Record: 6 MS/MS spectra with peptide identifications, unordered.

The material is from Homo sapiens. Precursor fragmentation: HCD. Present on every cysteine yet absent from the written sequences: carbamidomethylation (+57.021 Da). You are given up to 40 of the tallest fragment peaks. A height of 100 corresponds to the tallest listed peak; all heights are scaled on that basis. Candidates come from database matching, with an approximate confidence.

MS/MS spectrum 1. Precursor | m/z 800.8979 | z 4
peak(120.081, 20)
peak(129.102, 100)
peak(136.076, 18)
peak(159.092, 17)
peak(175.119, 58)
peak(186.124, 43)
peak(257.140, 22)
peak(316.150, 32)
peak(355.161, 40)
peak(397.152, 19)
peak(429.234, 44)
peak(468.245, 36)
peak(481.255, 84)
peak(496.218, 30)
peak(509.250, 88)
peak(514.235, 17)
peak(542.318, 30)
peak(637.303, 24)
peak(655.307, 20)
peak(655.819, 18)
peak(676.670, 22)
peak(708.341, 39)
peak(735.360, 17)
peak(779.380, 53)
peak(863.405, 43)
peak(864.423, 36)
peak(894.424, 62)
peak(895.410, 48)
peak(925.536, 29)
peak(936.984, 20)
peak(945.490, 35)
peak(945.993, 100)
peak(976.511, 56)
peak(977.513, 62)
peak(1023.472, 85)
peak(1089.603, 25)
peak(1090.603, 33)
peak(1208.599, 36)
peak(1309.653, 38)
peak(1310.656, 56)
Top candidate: [Acetyl]-RNGPYRQLFHPEQLITGKEDAANNYAR
Assignment confidence: 0.90
Elemental formula: C140H214N44O43; Calculated monoisotopic mass: 3199.5911 Da; Neutral mass: 3199.562 Da
Peak annotations: y1 = 175.119, y5 = 637.303, y6 = 708.341, y7 = 779.380, y8 = 894.424, y12^2 = 655.307, y17^2 = 945.490, b18^2 = 1089.603, PEQ internal = 355.161, PEQL internal = 468.245, imm. F = 120.081, imm. Y = 136.076

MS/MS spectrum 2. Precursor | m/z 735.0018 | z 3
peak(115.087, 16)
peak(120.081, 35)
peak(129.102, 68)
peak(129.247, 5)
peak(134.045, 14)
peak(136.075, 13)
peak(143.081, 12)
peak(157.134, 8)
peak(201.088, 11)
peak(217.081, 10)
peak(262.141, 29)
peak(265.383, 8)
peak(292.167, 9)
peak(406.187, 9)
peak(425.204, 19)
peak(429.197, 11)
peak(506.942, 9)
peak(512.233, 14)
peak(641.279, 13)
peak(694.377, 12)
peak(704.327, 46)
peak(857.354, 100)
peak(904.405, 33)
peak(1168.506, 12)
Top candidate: AAFDDAIAELDTLSEESYKD
Assignment confidence: 0.90
Elemental formula: C95H143N21O39; Calculated monoisotopic mass: 2201.9852 Da; Neutral mass: 2201.984 Da
Peak annotations: y1 = 134.045, y2 = 262.141, y3 = 425.204, y4 = 512.233, y5 = 641.279, y7 = 857.354, b2 = 143.081, b7 = 704.327, b9 = 904.405, y10-H2O = 1168.506, a2 = 115.087, AE internal = 201.088, DT internal = 217.081, YK internal = 292.167, AELD internal = 429.197, imm. F = 120.081, imm. Y = 136.075

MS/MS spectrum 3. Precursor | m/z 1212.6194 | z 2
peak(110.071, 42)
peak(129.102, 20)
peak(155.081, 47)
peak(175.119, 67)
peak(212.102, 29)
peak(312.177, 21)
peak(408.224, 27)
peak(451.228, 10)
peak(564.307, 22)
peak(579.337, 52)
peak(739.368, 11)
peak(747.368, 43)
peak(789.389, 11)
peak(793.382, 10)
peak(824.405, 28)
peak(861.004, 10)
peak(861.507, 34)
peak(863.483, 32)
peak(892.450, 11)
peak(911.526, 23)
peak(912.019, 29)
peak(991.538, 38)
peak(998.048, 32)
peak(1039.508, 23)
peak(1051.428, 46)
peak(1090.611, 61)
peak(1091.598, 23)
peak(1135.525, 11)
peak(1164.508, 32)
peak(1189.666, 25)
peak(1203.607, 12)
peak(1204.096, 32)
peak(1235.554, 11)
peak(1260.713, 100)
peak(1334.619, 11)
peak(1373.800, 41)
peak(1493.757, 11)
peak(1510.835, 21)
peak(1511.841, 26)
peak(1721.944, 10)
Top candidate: ADEDGDTPLHIAVVQGNLPAVHR
Assignment confidence: 0.99
Elemental formula: C104H166N32O35; Calculated monoisotopic mass: 2423.2193 Da; Neutral mass: 2423.224 Da
Peak annotations: y1 = 175.119, y2 = 312.177, y5 = 579.337, y8 = 863.483, y9 = 991.538, y10 = 1090.611, y11 = 1189.666, y12 = 1260.713, y13 = 1373.800, y16^2 = 861.004, y17^2 = 911.526, b10 = 1051.428, b11 = 1164.508, b12 = 1235.554, b13 = 1334.619, precursor-H2O^2 = 1203.607, precursor-NH3^2 = 1204.096, imm. H = 110.071

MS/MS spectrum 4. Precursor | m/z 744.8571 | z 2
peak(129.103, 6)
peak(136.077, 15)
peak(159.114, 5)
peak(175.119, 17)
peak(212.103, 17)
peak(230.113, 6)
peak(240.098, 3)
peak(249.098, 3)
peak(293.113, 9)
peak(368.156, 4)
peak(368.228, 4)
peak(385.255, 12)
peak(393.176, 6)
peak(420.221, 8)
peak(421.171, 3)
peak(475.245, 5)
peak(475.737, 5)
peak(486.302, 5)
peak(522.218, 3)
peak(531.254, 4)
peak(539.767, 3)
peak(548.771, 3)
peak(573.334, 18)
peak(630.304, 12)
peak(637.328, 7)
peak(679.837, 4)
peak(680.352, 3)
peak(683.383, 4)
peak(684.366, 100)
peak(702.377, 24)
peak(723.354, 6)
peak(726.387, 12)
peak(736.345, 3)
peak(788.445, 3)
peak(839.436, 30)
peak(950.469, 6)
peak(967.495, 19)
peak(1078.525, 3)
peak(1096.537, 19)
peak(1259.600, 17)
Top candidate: [Carbamyl]-SVYEQHESTPLR
Assignment confidence: 0.99
Elemental formula: C63H97N19O23; Calculated monoisotopic mass: 1487.7005 Da; Neutral mass: 1487.700 Da
Peak annotations: y1 = 175.119, y3 = 385.255, y4 = 486.302, y5 = 573.334, y6 = 702.377, y7 = 839.436, y7^2 = 420.221, y8 = 967.495, y9 = 1096.537, y9^2 = 548.771, y10 = 1259.600, y10^2 = 630.304, y11^2 = 679.837, b2 = 230.113, b3 = 393.176, b4 = 522.218, y3-NH3 = 368.228, y6-H2O = 684.366, y8-NH3 = 950.469, y8-H2O^2 = 475.245, y8-NH3^2 = 475.737, y9-H2O = 1078.525, y9-H2O^2 = 539.767, b2-H2O = 212.103, precursor-NH3^2 = 736.345, YE internal = 293.113, YEQ internal = 421.171, imm. Y = 136.077

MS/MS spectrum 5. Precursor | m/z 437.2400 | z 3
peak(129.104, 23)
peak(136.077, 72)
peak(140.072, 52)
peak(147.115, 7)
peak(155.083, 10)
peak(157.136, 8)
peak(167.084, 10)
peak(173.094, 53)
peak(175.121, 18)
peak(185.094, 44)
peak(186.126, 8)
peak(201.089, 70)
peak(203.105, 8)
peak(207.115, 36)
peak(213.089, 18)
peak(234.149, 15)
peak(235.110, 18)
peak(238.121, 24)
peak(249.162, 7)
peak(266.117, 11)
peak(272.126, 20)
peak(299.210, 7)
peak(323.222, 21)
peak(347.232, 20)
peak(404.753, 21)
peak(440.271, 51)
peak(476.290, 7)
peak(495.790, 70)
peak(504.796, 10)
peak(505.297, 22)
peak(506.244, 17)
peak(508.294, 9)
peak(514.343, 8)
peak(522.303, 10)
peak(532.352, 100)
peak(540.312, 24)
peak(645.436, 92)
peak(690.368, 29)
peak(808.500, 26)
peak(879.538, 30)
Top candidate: ETAEAYLGKKVT
Assignment confidence: 0.99
Elemental formula: C58H96N14O20; Calculated monoisotopic mass: 1308.6925 Da; Neutral mass: 1308.698 Da
Peak annotations: y3 = 347.232, y5 = 532.352, y6 = 645.436, y6^2 = 323.222, y7 = 808.500, y7^2 = 404.753, y8 = 879.538, y8^2 = 440.271, y9^2 = 504.796, y10^2 = 540.312, y5-H2O = 514.343, y9-H2O^2 = 495.790, b2-H2O = 213.089, a2 = 203.105, TA-H2O internal = 155.083, TA internal = 173.094, GK internal = 186.126, AE internal = 201.089, AY-CO internal = 207.115, AY internal = 235.110, AEA internal = 272.126, LGK internal = 299.210, imm. Y = 136.077

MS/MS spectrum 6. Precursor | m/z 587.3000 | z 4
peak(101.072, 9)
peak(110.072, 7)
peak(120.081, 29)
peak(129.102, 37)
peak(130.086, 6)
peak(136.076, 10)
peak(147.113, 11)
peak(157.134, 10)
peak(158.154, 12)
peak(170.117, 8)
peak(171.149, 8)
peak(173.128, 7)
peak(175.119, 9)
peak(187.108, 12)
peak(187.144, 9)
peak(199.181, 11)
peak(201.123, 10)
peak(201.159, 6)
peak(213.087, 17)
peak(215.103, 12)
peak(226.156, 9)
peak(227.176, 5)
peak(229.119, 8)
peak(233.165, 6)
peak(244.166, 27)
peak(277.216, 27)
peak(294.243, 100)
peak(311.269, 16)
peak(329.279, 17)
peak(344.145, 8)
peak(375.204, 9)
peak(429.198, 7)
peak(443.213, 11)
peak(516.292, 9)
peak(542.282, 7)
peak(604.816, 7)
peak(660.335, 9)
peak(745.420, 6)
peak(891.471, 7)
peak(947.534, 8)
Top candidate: VDIDVPDVGVQ[Deamidated]GPDWHLKMPK
Assignment confidence: 0.85
Elemental formula: C106H164N26O32S; Calculated monoisotopic mass: 2345.1726 Da; Neutral mass: 2345.171 Da
Peak annotations: y1 = 147.113, y2 = 244.166, y3 = 375.204, y10^2 = 604.816, b2 = 215.103, b4 = 443.213, b5 = 542.282, y1-H2O = 129.102, y1-NH3 = 130.086, y2-H2O = 226.156, y11-H2O^2 = 660.335, a2 = 187.108, DID internal = 344.145, imm. H = 110.072